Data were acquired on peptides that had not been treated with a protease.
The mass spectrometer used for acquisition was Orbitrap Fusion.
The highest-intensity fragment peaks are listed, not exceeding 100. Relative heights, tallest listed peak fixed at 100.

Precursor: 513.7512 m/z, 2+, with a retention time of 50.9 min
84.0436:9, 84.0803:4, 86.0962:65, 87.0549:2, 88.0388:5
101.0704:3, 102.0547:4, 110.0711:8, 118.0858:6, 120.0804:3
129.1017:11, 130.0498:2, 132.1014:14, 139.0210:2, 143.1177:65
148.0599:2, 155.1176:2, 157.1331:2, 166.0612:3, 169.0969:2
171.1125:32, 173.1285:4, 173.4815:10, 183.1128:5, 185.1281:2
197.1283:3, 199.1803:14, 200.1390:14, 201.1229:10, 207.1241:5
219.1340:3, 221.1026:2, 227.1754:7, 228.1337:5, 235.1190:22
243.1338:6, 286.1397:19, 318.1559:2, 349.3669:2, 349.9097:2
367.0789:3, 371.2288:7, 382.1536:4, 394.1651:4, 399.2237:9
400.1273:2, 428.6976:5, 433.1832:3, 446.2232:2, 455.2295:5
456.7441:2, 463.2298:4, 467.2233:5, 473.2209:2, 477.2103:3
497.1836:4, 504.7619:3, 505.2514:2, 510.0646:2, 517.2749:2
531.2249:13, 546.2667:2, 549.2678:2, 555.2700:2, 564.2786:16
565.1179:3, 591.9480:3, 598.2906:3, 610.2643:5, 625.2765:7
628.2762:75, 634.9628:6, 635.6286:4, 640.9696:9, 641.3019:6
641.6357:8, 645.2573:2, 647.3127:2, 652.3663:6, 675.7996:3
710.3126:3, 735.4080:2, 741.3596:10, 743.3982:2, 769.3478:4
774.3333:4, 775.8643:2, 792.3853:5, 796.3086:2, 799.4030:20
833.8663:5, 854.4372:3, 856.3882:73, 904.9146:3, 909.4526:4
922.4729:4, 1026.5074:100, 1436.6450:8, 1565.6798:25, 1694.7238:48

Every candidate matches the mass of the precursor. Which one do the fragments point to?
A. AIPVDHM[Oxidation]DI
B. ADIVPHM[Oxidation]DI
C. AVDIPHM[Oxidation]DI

C, i.e. AVDIPHM[Oxidation]DI. Matching b and y ions: 4 for A, 5 for B and 10 for C.

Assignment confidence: secure, 99%
Fragment annotation:
86.0962,imm(L/I)
88.0388,imm(D)
110.0711,imm(H)
132.1014,y1
143.1177,a2
171.1125,b2
207.1241,internal PH-CO
235.1190,internal PH
286.1397,b3
371.2288,a4
382.1536,internal PHM[Oxidation]
394.1651,y3
399.2237,b4
400.1273,internal HM[Oxidation]D
428.6976,y7(2+)
463.2298,internal DIPH
467.2233,y4-CH4SO
497.1836,internal PHM[Oxidation]D
531.2249,y4
564.2786,y5-CH4SO
610.2643,y5-H2O
628.2762,y5
741.3596,y6
792.3853,y7-CH4SO
856.3882,y7